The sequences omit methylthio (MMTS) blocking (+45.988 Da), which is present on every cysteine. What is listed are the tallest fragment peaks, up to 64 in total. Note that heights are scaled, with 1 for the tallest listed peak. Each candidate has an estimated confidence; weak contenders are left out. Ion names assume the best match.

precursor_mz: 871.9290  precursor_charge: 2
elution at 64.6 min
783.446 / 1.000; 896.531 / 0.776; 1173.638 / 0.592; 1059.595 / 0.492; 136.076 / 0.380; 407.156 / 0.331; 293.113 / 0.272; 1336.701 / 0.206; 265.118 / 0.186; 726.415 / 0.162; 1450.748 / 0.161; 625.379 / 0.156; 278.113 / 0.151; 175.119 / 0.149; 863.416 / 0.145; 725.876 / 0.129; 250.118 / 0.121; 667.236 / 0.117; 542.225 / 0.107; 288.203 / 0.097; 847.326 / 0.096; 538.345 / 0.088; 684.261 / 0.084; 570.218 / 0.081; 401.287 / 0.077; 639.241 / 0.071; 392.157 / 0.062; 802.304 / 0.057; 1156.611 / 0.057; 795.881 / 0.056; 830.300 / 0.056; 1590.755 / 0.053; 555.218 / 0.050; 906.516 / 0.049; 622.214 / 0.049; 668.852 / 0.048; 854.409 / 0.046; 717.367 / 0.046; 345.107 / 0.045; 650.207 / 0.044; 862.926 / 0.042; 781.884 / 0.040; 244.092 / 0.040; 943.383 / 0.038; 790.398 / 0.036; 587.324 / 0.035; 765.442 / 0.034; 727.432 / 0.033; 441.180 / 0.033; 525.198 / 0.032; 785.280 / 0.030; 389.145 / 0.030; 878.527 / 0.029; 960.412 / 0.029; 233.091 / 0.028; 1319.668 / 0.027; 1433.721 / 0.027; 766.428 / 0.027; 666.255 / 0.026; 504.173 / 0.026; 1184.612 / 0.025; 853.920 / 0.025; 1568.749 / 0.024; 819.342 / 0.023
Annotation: y1 +R (175.119); y2 +L (288.203); y3 +L (401.287); y4 +H (538.345); y5 +S (625.379); y7 +GT (783.446); y8 +L (896.531); y9 +Y (1059.595); y10 +N (1173.638); y10++ (587.324); y11 +Y (1336.701); y11++ (668.852); y12 +N (1450.748); y12++ (725.876); y13++ +E (790.398); b2 +YE (293.113); b3 +N (407.156); b4 +Y (570.218); b5 +N (684.261); b6 +Y (847.326); b7 +L (960.412); b13 (1568.749); y7-H2O (765.442); y8-H2O (878.527); y10-NH3 (1156.611); y11-NH3 (1319.668); y12-NH3 (1433.721); y12-NH3++ (717.367); y13-NH3++ (781.884); b3-H2O (389.145); b5-H2O (666.255); b5-NH3 (667.236); b6-NH3 (830.300); b7-NH3 (943.383); a2 (265.118); a4 (542.225); precursor-H2O++ (862.926); precursor-NH3++ (863.416); internal EN (244.092); internal NY-CO (250.118); internal NY (278.113); internal NYN (392.157); internal YNY (441.180); internal NYNY (555.218); immonium Y (136.076)
Peptide: YENYNYLGTSHLLR
Match probability: 0.99
Mods: none
Chemical formula: C79H115N21O24
Matched intensity: 89%
Backbone bonds with an ion: 12 of 13
Protein match: Cytochrome b-c1 complex subunit 2, mitochondrial (Uqcrc2, P32551)
Position in protein: 70-83
Precursor neutral mass: 1741.843 Da

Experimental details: Sample: Rattus norvegicus. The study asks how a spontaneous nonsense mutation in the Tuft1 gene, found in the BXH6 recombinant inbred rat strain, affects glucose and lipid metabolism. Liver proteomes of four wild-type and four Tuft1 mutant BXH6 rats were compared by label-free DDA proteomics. Conditions of this sample: strain: BXH6 recombinant inbred; material: liver; genotype: Tuft1 nonsense mutant. The protein sample was treated with trypsin for digestion. How were the spectra acquired? On Orbitrap Exploris 480, using HCD.